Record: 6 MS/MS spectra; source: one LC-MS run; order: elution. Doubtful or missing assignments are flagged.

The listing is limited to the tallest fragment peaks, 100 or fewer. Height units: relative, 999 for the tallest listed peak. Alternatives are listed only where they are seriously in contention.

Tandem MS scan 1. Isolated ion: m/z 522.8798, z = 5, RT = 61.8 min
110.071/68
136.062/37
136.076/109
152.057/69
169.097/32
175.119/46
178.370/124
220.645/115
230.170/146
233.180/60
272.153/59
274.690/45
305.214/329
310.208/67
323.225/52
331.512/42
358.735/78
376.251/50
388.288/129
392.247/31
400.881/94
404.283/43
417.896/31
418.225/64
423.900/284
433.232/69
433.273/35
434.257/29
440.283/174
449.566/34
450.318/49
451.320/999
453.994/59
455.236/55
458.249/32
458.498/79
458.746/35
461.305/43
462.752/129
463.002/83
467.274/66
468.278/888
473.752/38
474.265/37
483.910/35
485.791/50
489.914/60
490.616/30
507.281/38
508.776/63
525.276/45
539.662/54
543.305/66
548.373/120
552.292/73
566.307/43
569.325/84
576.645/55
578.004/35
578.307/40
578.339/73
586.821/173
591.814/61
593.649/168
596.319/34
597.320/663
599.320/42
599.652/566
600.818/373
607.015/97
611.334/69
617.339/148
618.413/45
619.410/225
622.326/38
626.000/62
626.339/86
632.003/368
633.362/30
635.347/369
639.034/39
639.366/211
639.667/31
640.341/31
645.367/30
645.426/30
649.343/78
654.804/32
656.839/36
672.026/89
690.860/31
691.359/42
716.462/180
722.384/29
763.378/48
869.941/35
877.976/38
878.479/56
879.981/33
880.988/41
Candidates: {"(+304.21)-YEPSDK(+304.21)DRQS(+79.97)PPAK(+304.21)": "85%", "(+304.21)-YEPS(+79.97)DK(+304.21)DRQSPPAK(+304.21)": "10%"}
The fragments leave the site open.
Source protein: Zinc finger CCCH domain-containing protein 18 (Zc3h18, Q0P678)
Identified fragments for the first candidate: {"y1": 451.32, "b1": 468.28, "b2": 597.32, "whole tag": 305.21, "y3": 619.41, "y4": 716.46, "a1": 440.28, "imm Y": 136.08, "y12(3+)": 672.03, "a2": 569.33, "y4(2+)": 358.74, "y5-18(2+)": 433.23, "y3(2+)": 310.21, "b9(3+)": 576.65, "b7(2+)": 722.38}

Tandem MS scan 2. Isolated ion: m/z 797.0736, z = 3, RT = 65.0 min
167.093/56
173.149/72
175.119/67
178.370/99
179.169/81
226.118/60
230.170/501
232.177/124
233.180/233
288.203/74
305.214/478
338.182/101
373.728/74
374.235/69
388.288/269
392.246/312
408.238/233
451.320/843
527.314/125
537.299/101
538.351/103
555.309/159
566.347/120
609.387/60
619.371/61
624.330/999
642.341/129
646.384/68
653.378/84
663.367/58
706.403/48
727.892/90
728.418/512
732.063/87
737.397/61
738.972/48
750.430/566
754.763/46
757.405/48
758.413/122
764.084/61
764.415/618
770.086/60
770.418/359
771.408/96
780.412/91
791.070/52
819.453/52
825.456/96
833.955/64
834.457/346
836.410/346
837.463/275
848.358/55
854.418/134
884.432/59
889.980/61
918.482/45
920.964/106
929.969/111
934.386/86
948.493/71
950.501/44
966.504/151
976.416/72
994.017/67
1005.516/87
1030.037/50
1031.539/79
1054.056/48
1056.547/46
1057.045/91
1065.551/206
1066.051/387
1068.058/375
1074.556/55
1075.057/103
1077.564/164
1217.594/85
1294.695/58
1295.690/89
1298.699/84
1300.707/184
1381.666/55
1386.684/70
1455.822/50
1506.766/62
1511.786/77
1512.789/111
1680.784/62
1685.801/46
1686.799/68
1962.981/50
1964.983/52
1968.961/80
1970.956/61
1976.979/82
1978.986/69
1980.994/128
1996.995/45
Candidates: {"(+304.21)-SYS(+79.97)PDGK(+304.21)ESPSDK(+304.21)": "99%"}
Identified fragments: {"b3-98": 624.33, "y1": 451.32, "prec-98(3+)": 764.42, "y4": 750.43, "y8(2+)": 728.42, "whole tag": 305.21, "y10(2+)": 834.46, "b5-98": 836.41, "b1": 392.25, "y5": 837.46, "b2": 555.31, "y6": 966.50, "a2": 527.31, "y2": 566.35, "b12-98(2+)": 920.96, "b2-18": 537.30, "b9-98(2+)": 771.41, "y10-18(2+)": 825.46, "b8-98(2+)": 727.89, "b5": 934.39, "y3": 653.38, "y6-18": 948.49, "int. GK(+304.21)E": 619.37, "b7-98(2+)": 663.37, "prec-18(3+)": 791.07, "y5-18": 819.45, "y8": 1455.82, "int. GK(+304.21)ES": 706.40, "int. PDGK(+304.21)ES": 918.48, "y12-98(2+)": 950.50}

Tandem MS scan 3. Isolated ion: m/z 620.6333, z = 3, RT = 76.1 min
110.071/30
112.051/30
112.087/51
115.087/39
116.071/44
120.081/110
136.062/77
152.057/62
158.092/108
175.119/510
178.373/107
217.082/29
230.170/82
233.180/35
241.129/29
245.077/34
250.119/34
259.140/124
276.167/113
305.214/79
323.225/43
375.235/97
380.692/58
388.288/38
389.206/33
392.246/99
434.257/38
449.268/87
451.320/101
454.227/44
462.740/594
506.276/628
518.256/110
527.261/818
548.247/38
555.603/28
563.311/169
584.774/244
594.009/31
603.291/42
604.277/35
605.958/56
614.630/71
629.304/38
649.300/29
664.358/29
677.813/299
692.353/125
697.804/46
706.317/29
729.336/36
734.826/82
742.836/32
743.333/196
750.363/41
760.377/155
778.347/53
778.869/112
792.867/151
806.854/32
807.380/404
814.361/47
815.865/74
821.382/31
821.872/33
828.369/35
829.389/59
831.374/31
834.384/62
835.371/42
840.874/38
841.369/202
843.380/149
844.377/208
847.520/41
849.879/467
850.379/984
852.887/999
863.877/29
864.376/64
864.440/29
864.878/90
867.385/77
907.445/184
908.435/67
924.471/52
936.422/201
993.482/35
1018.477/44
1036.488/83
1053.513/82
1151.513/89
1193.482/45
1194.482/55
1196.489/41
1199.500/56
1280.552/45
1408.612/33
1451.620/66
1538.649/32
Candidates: {"(+304.21)-SGNEDEFRDMVTR": "99%"}
Identified fragments: {"y8(2+)": 527.26, "y4": 506.28, "y7(2+)": 462.74, "y1": 175.12, "b5": 807.38, "b9(2+)": 677.81, "y9(2+)": 584.77, "b6": 936.42, "b10(2+)": 743.33, "y7-17": 907.45, "b3": 563.31, "y6-17": 760.38, "b11(2+)": 792.87, "b4": 692.35, "y2-17": 259.14, "y2": 276.17, "y8-18(2+)": 518.26, "imm F": 120.08, "y1-17": 158.09, "b1": 392.25, "y3": 375.24, "y9-17": 1151.51, "b2": 449.27, "y8-17": 1036.49, "y8": 1053.51, "y12(2+)": 734.83, "whole tag": 305.21, "prec-18(3+)": 614.63, "y12-17": 1451.62, "b12-18(2+)": 834.38, "y6-17(2+)": 380.69, "y7": 924.47, "imm R-17": 112.09, "y11-17(2+)": 697.80, "y10-17": 1280.55, "y7-17(2+)": 454.23, "y5-18": 603.29, "int. DEFR": 548.25, "y5-17": 604.28, "int. ED": 245.08, "y6(2+)": 389.21, "a4": 664.36, "y11(2+)": 706.32, "int. ED-28": 217.08, "y10(2+)": 649.30}

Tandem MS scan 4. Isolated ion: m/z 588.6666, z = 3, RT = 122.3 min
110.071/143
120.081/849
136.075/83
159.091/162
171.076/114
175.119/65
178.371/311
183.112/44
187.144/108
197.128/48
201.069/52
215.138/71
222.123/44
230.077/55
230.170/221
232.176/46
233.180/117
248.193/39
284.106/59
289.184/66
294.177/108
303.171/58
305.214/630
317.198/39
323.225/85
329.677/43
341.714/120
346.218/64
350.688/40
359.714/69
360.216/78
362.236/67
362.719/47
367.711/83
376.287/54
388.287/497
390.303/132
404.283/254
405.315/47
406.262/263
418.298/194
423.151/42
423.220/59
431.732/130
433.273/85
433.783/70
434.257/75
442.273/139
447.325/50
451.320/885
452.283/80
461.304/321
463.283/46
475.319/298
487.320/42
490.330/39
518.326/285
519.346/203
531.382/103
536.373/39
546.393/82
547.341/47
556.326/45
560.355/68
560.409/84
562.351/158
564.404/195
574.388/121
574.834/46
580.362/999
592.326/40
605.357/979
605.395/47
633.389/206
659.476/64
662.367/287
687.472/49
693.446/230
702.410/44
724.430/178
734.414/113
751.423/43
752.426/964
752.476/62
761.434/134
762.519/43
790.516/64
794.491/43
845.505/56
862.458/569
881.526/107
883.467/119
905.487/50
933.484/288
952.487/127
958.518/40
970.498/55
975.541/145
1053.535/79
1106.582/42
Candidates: {"(+304.21)-VNSFMSTLEK(+304.21)": "99%"}
Source protein: Apolipoprotein A-IV (Apoa4, P06728)
Identified fragments: {"y2": 580.36, "b3": 605.36, "b4": 752.43, "y1": 451.32, "imm F": 120.08, "whole tag": 305.21, "b2": 518.33, "b1": 404.28, "y3": 693.45, "a4": 724.43, "y2-18": 562.35, "b6-18": 952.49, "b5": 883.47, "b4-18": 734.41, "int. TL-28": 187.14, "y5": 881.53, "b7-18": 1053.54, "int. TL": 215.14, "b6": 970.50, "a1": 376.29, "int. TL-18": 197.13, "y4": 794.49, "a2": 490.33}

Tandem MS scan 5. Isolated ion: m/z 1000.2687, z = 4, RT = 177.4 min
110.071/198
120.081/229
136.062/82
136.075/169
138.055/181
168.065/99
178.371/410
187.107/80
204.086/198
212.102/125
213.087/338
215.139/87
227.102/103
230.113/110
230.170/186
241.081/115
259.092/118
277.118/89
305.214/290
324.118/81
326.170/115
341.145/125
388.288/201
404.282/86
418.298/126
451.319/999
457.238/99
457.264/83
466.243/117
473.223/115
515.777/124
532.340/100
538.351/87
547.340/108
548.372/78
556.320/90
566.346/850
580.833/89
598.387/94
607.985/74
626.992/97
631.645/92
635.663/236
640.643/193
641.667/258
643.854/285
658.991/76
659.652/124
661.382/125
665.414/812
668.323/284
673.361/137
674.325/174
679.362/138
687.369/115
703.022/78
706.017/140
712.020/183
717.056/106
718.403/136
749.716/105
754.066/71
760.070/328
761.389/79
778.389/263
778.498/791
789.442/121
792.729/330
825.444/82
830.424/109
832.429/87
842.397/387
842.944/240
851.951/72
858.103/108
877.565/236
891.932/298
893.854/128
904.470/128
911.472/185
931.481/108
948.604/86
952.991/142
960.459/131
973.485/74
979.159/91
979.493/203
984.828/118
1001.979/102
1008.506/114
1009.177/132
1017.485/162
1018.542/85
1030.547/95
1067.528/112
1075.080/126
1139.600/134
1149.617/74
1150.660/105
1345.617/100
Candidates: {"(+304.21)-GEATDLLRGS(+79.97)SPDVHTLLEITEESDAVLVDK(+304.21)": "70%", "(+304.21)-GEATDLLRGSS(+79.97)PDVHTLLEITEESDAVLVDK(+304.21)": "25%"}
The fragments leave the site open.
Source protein: Caveolae-associated protein 1 (Cavin1, O54724)
Identified fragments for the first candidate: {"y1": 451.32, "y2": 566.35, "y3": 665.41, "y4": 778.50, "b13(2+)": 842.40, "int. PD": 213.09, "b19(3+)": 792.73, "b14(2+)": 891.93, "whole tag": 305.21, "b10-98(2+)": 643.85, "b5": 778.39, "b14-98(2+)": 842.94, "y5": 877.57, "imm H": 110.07, "b15(3+)": 640.64, "b15-98(2+)": 911.47, "b17(3+)": 712.02, "b16(3+)": 674.33, "b25(3+)": 1017.49, "b19-98(2+)": 1139.60, "b15(2+)": 960.46, "b18-98(2+)": 1075.08, "int. EE": 259.09, "int. EE-18": 241.08, "int. EITE": 473.22, "b11-98(2+)": 687.37, "b17(2+)": 1067.53, "b20(3+)": 830.42, "y8": 1150.66, "b18(3+)": 749.72, "b16-18(2+)": 1001.98, "b8(2+)": 580.83, "int. TL": 215.14, "y6": 948.60, "b17-98(2+)": 1018.54, "int. TLLE": 457.26, "y18-17(2+)": 1149.62}

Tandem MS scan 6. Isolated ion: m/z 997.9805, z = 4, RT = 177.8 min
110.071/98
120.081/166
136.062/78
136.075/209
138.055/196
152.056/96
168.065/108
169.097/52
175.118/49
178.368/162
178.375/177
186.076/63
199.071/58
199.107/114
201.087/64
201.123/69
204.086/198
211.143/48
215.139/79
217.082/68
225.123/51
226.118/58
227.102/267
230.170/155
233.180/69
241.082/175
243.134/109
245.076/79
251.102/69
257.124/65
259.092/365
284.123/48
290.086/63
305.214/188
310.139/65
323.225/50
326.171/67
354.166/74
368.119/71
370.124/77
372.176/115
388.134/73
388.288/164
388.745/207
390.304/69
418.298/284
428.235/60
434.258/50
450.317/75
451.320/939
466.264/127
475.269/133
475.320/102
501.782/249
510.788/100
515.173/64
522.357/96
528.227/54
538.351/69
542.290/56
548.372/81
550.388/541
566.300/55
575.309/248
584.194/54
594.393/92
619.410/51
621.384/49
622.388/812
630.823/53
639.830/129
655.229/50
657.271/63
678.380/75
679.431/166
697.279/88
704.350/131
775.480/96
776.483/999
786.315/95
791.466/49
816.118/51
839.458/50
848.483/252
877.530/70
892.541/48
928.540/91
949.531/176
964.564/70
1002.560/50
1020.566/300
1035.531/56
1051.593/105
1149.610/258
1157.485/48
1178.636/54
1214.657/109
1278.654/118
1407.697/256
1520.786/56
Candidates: {"(+304.21)-IGFPETAEEELEEIAS(+79.97)ENSDSIYSSTPEVK(+304.21)": "35%", "(+304.21)-IGFPETAEEELEEIASENS(+79.97)DSIYSSTPEVK(+304.21)": "30%", "(+304.21)-IGFPETAEEELEEIASENSDS(+79.97)IYSSTPEVK(+304.21)": "30%"}
The fragments leave the site open.
Source protein: Serine-threonine kinase receptor-associated protein (Strap, Q9Z1Z2)
Identified fragments for the first candidate: {"y4": 776.48, "y1": 451.32, "b3": 622.39, "y2": 550.39, "int. EE": 259.09, "b7": 1020.57, "b1": 418.30, "int. PE": 227.10, "b8": 1149.61, "b10": 1407.70, "b5": 848.48, "imm Y": 136.08, "y4(2+)": 388.75, "whole tag": 305.21, "b6": 949.53, "int. EE-18": 241.08, "y3": 679.43, "imm F": 120.08, "b9": 1278.65, "int. EEL": 372.18, "int. TP": 199.11, "int. EL": 243.13, "y8": 1214.66, "y7": 1051.59, "b2": 475.32, "a3": 594.39, "int. EL-28": 215.14, "int. EEE-18": 370.12, "int. EEL-18": 354.17, "int. EEE": 388.13, "y5": 877.53, "y6": 964.56, "a1": 390.30, "int. YS": 251.10, "int. SI": 201.12, "int. PEV": 326.17, "int. AE": 201.09, "int. PETAEE": 657.27, "b11": 1520.79, "int. PETAE": 528.23, "int. EL-18": 225.12, "b7-18": 1002.56}

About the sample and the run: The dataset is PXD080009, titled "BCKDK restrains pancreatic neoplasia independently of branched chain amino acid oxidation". The sample was taken from Mus musculus. The peptides result from digestion with trypsin. Spectra from Orbitrap Fusion Lumos, fragmentation method HCD.